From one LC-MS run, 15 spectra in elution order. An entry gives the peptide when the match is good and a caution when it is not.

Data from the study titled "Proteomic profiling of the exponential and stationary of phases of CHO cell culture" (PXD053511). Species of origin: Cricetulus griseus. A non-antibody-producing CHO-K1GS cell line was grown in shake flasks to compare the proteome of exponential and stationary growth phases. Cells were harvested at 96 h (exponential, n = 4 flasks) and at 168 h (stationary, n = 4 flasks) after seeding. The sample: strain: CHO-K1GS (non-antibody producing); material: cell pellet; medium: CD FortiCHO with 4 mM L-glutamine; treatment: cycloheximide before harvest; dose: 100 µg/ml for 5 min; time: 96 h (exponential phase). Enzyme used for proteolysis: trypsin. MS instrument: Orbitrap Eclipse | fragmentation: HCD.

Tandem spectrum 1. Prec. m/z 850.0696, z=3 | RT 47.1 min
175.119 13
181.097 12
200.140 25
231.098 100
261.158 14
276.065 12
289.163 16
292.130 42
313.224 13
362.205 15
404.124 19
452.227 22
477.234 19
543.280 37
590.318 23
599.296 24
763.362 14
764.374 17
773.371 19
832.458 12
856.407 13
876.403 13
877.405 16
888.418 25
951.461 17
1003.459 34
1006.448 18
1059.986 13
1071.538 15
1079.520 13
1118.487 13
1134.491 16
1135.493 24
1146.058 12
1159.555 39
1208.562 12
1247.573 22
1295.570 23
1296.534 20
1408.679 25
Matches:
1) AKIDDPTDSKPEDWDKPEHIPD	0.85
Explained intensity: 34%
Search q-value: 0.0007
Assigned peaks: 200.140 = b2+, 231.098 = y2+, 313.224 = b3+, 543.280 = b5+, 856.407 = b8+, 1003.459 = y17++, 1071.538 = b10+, 1118.487 = y19++, 1159.555 = b20++

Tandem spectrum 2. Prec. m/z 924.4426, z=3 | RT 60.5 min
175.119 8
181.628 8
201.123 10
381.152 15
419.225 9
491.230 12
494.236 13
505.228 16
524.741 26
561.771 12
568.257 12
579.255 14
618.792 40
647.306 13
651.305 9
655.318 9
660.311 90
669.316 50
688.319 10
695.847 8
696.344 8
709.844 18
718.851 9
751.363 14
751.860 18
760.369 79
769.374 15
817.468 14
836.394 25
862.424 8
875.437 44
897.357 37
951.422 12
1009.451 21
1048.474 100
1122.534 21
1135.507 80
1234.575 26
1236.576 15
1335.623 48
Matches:
1) [+27.9949]-TNHIGHTGYLNTVTVSPDGSLC[+57.0215]ASGGK	0.45
2) T[+27.9949]NHIGHTGYLNTVTVSPDGSLC[+57.0215]ASGGK	0.40
Assigned peaks under the best match: 201.123 = int(TV), 381.152 = b3+, 419.225 = y5+, 494.236 = b4+, 505.228 = b9++, 524.741 = y11++, 561.771 = b10++, 568.257 = y12++, 579.255 = y6+, 618.792 = b11++, 660.311 = b12-H2O++, 669.316 = b12++, 688.319 = b6+, 709.844 = b13-H2O++, 718.851 = b13++, 760.369 = b14-H2O++, 769.374 = b14++, 836.394 = y9+, 862.424 = b16++, 951.422 = y10+, 1009.451 = b9+, 1048.474 = y11+, 1122.534 = b10+, 1135.507 = y12+, 1234.575 = y13+, 1236.576 = b11+, 1335.623 = y14+

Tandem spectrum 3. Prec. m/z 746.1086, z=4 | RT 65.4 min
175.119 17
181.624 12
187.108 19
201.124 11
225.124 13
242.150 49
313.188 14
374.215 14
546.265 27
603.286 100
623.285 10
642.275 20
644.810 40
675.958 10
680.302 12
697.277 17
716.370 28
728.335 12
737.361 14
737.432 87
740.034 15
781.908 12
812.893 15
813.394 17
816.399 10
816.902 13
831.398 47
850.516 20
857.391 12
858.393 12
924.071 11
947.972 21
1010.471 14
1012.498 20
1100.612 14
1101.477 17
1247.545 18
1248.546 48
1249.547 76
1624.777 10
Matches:
1) LQAALDNEAGGRPAMEPGN[+0.9840]GSLDLGGDAAGR	0.80
Assigned peaks: 175.119 = y1+, 225.124 = b2-NH3+, 242.150 = b2+, 313.188 = b3+, 374.215 = y4+, 546.265 = y6+, 603.286 = y7+, 716.370 = y8+, 812.893 = b16++, 813.394 = y9-H2O+, 831.398 = y9+, 1010.471 = b21-H2O++, 1624.777 = b16+

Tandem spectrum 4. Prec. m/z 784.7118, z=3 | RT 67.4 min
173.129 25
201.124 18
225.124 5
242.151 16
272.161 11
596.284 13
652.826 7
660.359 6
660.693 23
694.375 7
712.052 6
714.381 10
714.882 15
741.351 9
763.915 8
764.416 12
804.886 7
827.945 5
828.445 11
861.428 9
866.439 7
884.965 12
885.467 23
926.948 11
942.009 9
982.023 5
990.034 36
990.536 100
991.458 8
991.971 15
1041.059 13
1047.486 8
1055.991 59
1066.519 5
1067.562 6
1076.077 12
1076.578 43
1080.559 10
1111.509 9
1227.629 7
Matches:
1) LQEEMLQREEAESTLQS[+27.9949]FR	0.15
2) LQEEMLQREEAES[+27.9949]TLQSFR	0.15
3) LQEEMLQREEAEST[+27.9949]LQSFR	0.10
Assigned peaks under the best match: 225.124 = b2-NH3+, 242.151 = b2+, 804.886 = y13++, 861.428 = y14++, 866.439 = y7+, 926.948 = y15++, 1047.486 = y17-NH3++, 1055.991 = y17++, 1066.519 = y9+, 1111.509 = y18-NH3++

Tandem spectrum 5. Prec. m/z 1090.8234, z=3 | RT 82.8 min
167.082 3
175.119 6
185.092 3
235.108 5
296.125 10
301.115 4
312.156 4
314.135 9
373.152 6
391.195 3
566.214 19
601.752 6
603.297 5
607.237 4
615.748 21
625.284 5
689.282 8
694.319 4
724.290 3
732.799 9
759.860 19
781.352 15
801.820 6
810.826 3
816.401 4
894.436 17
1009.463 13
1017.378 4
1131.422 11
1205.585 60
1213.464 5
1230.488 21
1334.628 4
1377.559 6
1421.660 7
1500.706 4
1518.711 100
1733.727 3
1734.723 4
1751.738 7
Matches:
1) NGEENKDDDNVFSSSLPSEPVDISTAMSER as its M+1 isotope	0.99
Explained intensity: 96%
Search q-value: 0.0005
Assigned peaks: 167.082 = int(PS-H2O), 175.119 = y1+, 185.092 = int(PS), 235.108 = int(FS), 296.125 = int(PSE-H2O), 301.115 = b3+, 312.156 = int(PVD), 314.135 = int(PSE), 391.195 = y3+, 566.214 = b10++, 603.297 = y11++, 607.237 = b11-NH3++, 615.748 = b11++, 625.284 = int(PSEPVD), 689.282 = b12++, 694.319 = y6+, 724.290 = b13-NH3++, 732.799 = b13++, 759.860 = y14++, 781.352 = y7+, 810.826 = b15-H2O++, 816.401 = y15++, 894.436 = y8+, 1009.463 = y9+, 1017.378 = b9+, 1131.422 = b10+, 1205.585 = y11+, 1213.464 = b11-NH3+, 1230.488 = b11+, 1334.628 = y12+, 1377.559 = b12+, 1421.660 = y13+, 1500.706 = y14-H2O+, 1518.711 = y14+, 1733.727 = b16-H2O+, 1734.723 = b16-NH3+, 1751.738 = b16+

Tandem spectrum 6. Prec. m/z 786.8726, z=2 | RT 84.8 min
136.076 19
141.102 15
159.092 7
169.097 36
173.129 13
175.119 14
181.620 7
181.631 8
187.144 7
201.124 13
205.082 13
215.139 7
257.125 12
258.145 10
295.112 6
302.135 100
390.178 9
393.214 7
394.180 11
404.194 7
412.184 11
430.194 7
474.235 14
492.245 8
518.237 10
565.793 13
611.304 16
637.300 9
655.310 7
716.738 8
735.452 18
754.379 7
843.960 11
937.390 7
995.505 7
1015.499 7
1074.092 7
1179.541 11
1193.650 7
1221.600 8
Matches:
1) SLGYAYVNFQQPAD	0.99
Explained intensity: 64%
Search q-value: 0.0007
Assigned peaks: 136.076 = Imm-Y, 141.102 = int(PA-CO), 169.097 = int(PA), 173.129 = a2+, 201.124 = b2+, 205.082 = y2+, 257.125 = int(QQ), 258.145 = b3+, 302.135 = y3+, 390.178 = int(NFQ), 404.194 = int(FQQ), 412.184 = y4-H2O+, 430.194 = y4+, 474.235 = b5-H2O+, 492.245 = b5+, 518.237 = int(NFQQ), 637.300 = b6-H2O+, 655.310 = b6+, 754.379 = b7+, 1015.499 = b9+

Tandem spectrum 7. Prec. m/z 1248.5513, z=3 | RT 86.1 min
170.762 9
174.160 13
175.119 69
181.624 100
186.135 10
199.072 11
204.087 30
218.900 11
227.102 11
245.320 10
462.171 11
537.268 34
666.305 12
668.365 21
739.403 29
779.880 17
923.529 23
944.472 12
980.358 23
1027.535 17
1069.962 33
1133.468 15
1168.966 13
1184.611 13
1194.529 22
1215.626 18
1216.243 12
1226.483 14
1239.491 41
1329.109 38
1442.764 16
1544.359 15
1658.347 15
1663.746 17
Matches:
1) AGC[+57.0215]EGPEEQQPAEEEEEEGSQGGLYEAIAGHWIR as its M+1 isotope	0.60
Assigned peaks: 175.119 = y1+, 668.365 = y5+, 739.403 = y6+, 923.529 = y8+, 1215.626 = y10+, 1329.109 = y24++, 1442.764 = y13+

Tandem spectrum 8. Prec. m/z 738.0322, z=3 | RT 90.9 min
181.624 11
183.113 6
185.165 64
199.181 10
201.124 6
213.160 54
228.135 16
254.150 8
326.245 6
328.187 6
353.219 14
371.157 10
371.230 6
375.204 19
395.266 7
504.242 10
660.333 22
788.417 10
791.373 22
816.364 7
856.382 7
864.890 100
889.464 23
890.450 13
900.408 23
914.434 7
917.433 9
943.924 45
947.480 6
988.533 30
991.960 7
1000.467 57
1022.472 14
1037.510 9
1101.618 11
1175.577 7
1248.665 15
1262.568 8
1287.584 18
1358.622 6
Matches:
1) VIISAPSADAPMFVMGVNQDK, carrying a sodium ion in place of a proton (+21.982 Da) at an undetermined site	0.90
Assigned peaks: 183.113 = int(IS-H2O), 185.165 = a2+, 201.124 = int(IS), 213.160 = b2+, 326.245 = b3+, 395.266 = b4-H2O+, 504.242 = y4+, 660.333 = y6+, 791.373 = y7+, 816.364 = y15++, 856.382 = y16-NH3++, 864.890 = y16++, 890.450 = y8+, 900.408 = y17++, 943.924 = y18++, 947.480 = b10+, 991.960 = y19-NH3++, 1000.467 = y19++, 1037.510 = y9+, 1175.577 = b12+

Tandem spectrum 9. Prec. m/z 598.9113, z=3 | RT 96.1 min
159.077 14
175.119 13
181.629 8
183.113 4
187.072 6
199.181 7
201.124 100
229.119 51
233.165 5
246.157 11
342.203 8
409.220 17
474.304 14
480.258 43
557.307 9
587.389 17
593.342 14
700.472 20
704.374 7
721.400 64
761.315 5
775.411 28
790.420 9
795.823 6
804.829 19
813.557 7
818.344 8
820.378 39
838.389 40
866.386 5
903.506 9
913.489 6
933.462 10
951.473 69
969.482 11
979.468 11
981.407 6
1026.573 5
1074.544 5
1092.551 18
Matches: unassigned

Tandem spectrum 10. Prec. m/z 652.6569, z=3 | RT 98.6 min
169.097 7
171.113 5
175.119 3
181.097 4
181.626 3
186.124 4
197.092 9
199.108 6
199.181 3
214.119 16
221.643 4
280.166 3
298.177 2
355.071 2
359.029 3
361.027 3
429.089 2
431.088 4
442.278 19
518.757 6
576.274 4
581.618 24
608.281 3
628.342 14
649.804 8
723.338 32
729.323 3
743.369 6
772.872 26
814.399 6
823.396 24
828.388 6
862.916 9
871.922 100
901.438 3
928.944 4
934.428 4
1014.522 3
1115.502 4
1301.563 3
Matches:
1) VNPTVFFDISADGEPLGR, carrying a sodium ion in place of a proton (+21.982 Da) at an undetermined site	0.90
Assigned peaks: 171.113 = int(LG), 175.119 = y1+, 181.097 = int(PT-H2O), 186.124 = a2+, 197.092 = b2-NH3+, 199.108 = int(PT), 214.119 = b2+, 221.643 = y4++, 280.166 = int(PTV-H2O), 298.177 = int(PTV), 442.278 = y4+, 576.274 = y11++, 581.618 = y16+++, 628.342 = y6+, 649.804 = y12++, 723.338 = y13++, 729.323 = int(PTVFFD[+21.9819]), 743.369 = y7+, 772.872 = y14++, 814.399 = y8+, 823.396 = y15++, 862.916 = y16-H2O++, 871.922 = y16++, 901.438 = y9+, 928.944 = y17++, 1014.522 = y10+

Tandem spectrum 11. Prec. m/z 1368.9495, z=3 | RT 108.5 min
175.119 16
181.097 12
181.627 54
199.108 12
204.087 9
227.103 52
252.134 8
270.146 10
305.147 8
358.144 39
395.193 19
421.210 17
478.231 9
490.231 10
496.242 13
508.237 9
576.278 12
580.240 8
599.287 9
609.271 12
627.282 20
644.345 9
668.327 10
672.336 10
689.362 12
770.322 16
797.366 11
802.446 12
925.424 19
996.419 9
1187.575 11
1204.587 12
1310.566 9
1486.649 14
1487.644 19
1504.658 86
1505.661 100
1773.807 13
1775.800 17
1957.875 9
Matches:
1) LYQGNLLEESGPPPESMMPEMPTAPPAETATEQMGSQSA as its M+1 isotope	0.60
Assigned peaks: 252.134 = int(GPP), 270.146 = int(PTA), 305.147 = y3+, 358.144 = int(MPE), 395.193 = int(PPAE), 421.210 = int(PPPE), 496.242 = int(PPAET), 508.237 = int(PPPES), 576.278 = b5+, 580.240 = y6+, 627.282 = int(PEMPTA), 672.336 = b6-NH3+, 689.362 = b6+, 802.446 = b7+, 1204.587 = b11+, 1310.566 = y13+, 1486.649 = y15-H2O+, 1487.644 = y15-NH3+, 1504.658 = y15+, 1505.661 = y15+ M+1, 1773.807 = y18+

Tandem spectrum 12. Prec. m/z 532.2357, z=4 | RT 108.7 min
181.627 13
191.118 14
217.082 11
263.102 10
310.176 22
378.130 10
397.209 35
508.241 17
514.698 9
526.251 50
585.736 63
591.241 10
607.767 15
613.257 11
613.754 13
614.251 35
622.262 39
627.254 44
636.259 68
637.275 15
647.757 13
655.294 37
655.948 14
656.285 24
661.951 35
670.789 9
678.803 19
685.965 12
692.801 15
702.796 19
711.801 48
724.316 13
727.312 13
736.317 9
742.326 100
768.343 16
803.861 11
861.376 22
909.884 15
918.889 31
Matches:
1) AAFDDAIAELDTLSEESYK plus a calcium ion in place of two protons (+37.947 Da), site not determined	0.90
Assigned peaks: 217.082 = int(DT), 263.102 = int(FD), 310.176 = y2+, 378.130 = int(FDD), 397.209 = y3+, 508.241 = y4-H2O+, 526.251 = y4+, 591.241 = b6+, 655.294 = y5+, 702.796 = y12-H2O++, 711.801 = y12++, 724.316 = y6-H2O+, 742.326 = y6+, 768.343 = y13++, 803.861 = y14++, 861.376 = y15++, 909.884 = y16-H2O++, 918.889 = y16++

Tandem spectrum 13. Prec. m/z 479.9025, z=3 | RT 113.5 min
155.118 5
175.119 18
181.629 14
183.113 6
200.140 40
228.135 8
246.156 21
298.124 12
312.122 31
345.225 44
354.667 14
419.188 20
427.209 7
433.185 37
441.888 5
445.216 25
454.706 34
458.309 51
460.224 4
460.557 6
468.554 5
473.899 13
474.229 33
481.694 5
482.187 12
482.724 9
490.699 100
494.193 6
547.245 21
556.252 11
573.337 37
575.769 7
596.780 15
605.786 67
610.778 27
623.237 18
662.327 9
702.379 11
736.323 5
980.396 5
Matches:
1) NIVEEIEDLVAR and a calcium ion in place of two protons (+37.947 Da), position not fixed by the fragments	0.90
Assigned peaks: 175.119 = y1+, 200.140 = a2+, 228.135 = b2+, 246.156 = y2+, 345.225 = y3+, 441.888 = y11+++, 458.309 = y4+, 473.899 = precursor-H2O+++, 474.229 = precursor-NH3+++, 494.193 = b4+, 547.245 = y9-H2O++, 556.252 = y9++, 573.337 = y5+, 596.780 = y10-H2O++, 605.786 = y10++, 623.237 = b5+, 662.327 = y11++, 702.379 = y6+, 736.323 = b6+, 980.396 = b8+

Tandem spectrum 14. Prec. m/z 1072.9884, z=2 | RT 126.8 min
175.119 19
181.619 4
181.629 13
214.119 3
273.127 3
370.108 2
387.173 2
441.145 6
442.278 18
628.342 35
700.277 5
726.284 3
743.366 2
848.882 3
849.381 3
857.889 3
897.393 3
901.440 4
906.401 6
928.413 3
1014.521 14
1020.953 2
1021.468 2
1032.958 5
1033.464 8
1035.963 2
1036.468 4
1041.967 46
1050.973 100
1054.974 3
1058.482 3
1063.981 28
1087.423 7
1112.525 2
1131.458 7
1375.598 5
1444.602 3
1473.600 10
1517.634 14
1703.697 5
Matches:
1) MVNPT[+79.9663]VFFDISADGEPLGR	0.45
Assigned peaks: 175.119 = y1+, 442.278 = y4+, 628.342 = y6+, 743.366 = y7+, 901.440 = y9+, 1014.521 = y10+, 1063.981 = precursor-H2O++, 1112.525 = y11-NH3+, 1131.458 = b9+, 1517.634 = b13+, 1703.697 = b15+

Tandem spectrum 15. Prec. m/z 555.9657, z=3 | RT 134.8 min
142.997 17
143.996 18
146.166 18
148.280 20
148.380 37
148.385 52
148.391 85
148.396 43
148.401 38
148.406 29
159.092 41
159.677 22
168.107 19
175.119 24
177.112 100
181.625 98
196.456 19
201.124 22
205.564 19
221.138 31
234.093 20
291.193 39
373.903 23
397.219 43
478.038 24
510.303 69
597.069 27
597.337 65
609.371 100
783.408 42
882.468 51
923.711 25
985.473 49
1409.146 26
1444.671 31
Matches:
1) KPGINVASDWSIHLQ as its M+1 isotope	0.90
Explained intensity: 33%
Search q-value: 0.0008
Assigned peaks: 159.092 = Imm-W, 397.219 = y3+, 510.303 = b5+, 597.337 = y5+, 609.371 = b6+, 783.408 = y6+, 882.468 = b9+, 985.473 = y8+